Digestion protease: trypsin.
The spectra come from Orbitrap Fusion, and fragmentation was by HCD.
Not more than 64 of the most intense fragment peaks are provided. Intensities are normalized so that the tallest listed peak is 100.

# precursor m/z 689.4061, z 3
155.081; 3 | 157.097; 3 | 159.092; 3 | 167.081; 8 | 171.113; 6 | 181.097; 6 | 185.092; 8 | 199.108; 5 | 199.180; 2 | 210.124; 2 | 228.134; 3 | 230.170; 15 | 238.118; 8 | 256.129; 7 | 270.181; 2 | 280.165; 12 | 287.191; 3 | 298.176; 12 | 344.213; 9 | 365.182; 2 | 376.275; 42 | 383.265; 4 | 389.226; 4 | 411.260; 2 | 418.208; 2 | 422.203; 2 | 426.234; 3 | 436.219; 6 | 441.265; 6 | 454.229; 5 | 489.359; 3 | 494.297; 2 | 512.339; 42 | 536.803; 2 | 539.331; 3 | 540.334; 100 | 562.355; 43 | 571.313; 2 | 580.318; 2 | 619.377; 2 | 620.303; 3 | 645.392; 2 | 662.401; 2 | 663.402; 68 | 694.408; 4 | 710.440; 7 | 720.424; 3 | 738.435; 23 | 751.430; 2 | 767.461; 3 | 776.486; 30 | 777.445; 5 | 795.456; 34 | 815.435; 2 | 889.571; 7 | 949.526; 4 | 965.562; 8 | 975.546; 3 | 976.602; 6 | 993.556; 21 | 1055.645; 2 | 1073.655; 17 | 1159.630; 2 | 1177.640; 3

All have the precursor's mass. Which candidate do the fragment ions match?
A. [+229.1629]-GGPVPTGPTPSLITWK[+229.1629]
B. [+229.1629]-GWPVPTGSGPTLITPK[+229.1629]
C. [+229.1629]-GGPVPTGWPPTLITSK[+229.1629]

The answer is [+229.1629]-GGPVPTGPTPSLITWK[+229.1629], option A.

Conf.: high, 99%
Assigned peaks: 540.334 [b4], 663.402 [y3], 562.355 [y2], 376.275 [y1], 512.339 [a4], 795.456 [b7], 776.486 [y4], 738.435 [b6], 993.556 [b9], 1073.655 [y7], 230.170 [intact tag], 298.176 [internal VPT], 280.165 [internal VPT-H2O], 344.213 [b2], 238.118 [internal PTG-H2O], 185.092 [internal PS], 965.562 [a9], 167.081 [internal PS-H2O], 710.440 [a6], 889.571 [y5], 256.129 [internal PTG], 976.602 [y6], 171.113 [internal PT-CO], 441.265 [b3], 181.097 [internal PT-H2O], 199.108 [internal PT], 777.445 [b7-H2O], 454.229 [internal PTGPT], 157.097 [internal PS-CO], 975.546 [b9-H2O], 720.424 [b6-H2O], 287.191 [b1], 155.081 [internal GP], 159.092 [Imm-W], 767.461 [a7], 1177.640 [b11], 411.260 [internal PSLI], 645.392 [y3-H2O], 619.377 [b5-H2O], 1159.630 [b11-H2O], 1055.645 [y7-H2O]